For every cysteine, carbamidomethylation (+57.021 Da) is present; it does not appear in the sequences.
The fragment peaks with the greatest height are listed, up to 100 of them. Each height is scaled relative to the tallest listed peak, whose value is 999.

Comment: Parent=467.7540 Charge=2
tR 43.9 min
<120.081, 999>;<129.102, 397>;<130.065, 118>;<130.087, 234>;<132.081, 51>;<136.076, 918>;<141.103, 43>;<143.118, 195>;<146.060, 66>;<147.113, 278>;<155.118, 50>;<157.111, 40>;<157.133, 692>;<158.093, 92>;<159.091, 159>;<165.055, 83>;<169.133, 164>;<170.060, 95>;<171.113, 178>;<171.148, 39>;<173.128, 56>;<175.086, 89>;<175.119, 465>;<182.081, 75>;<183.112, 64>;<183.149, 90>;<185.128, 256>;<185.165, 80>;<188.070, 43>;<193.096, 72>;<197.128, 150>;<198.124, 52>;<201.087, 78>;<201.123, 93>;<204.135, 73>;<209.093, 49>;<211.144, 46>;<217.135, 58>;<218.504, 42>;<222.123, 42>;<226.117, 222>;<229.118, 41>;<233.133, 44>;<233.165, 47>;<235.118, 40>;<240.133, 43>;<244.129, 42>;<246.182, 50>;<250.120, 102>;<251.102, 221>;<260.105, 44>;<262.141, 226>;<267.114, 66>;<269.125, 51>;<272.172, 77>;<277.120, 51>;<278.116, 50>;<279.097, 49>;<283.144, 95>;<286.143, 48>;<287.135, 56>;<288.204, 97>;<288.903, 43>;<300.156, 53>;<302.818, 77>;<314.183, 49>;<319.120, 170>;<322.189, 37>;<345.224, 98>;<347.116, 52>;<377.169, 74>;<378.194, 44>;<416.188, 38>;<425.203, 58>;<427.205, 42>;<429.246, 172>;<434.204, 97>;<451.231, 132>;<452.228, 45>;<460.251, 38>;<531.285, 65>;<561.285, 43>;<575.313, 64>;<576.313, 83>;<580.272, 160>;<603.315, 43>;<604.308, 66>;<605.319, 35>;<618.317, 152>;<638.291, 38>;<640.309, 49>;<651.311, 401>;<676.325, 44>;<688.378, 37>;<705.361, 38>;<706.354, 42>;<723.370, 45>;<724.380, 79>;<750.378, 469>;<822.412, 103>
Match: AIVAEFER [98%]
Calculated mass: 933.4920 Da; Mass error: +1.6 ppm; Organism: Proteus mirabilis; Precursor neutral mass: 933.493 Da
Fragment assignments: y(1) 175.119, y(3) 451.231, y(4) 580.272, y(5) 651.311, y(6) 750.378, b(2) 185.128, y(1)-NH3 158.093, y(2)-NH3 287.135, y(3)-NH3 434.204, a(2) 157.133, int VAE 300.156, imm(F) 120.081
Another precursor seems to contribute: LGFSADVAR [z=2] - b(2) 171.113, y(3) 345.224, y(4) 460.251, y(5) 531.285, y(6) 618.317, y(8) 822.412

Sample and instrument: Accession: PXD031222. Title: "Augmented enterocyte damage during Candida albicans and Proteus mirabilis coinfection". Species listed for the study: Candida albicans and Proteus mirabilis HI4320. Experimental condition: strain: HI4320; medium: KBM cell culture medium; treatment: none (unconditioned medium); time: 5 h. The proteins were cleaved with trypsin. Mass spectrometer used: Q Exactive HF.